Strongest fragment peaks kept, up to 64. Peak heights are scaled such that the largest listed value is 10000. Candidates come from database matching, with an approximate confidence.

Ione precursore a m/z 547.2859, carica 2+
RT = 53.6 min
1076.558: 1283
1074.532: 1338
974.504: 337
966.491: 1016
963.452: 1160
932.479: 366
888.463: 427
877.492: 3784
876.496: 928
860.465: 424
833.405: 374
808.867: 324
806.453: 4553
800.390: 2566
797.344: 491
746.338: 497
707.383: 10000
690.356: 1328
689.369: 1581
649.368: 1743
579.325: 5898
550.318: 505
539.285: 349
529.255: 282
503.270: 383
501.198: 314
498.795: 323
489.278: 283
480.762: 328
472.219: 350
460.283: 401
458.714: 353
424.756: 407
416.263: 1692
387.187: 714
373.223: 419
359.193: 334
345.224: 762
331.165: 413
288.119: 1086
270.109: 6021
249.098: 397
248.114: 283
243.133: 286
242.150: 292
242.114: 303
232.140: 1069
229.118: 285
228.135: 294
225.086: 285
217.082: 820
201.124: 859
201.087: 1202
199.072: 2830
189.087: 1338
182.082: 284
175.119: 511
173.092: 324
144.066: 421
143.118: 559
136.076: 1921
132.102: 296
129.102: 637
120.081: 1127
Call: DTAVQYAIGR
Confidence in the match: secure, 99%
Elemental formula: C47H76N14O16; Share of listed intensity explained: 64%; Bond coverage: 8 of 9; Precursor neutral mass: 1092.557 Da; Stretches of unproven order: D1-T2
Annotation:
y6+: 707.383
b3-H2O+: 270.109
y5+: 579.325
y7+: 806.453
y8+: 877.492
b2-H2O+: 199.072
imm Y: 136.076
y4+: 416.263
a2+: 189.087
y6-NH3+: 690.356
b3+: 288.119
y2+: 232.140
b2+: 217.082
y3+: 345.224
b4+: 387.187
y1+: 175.119
y8-NH3+: 860.465
a4+: 359.193
y9-H2O++: 480.762
internal TA: 173.092
internal VQ: 228.135
internal AIG: 242.150

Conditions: Organism: Homo sapiens. Sample conditions: material: primary tumor tissue (colon); clinical group: colorectal adenocarcinoma; extract: HLA class I peptides (W6/32 immunoprecipitation). These are peptides measured without any protease digest. Instrument of acquisition: Orbitrap Ascend.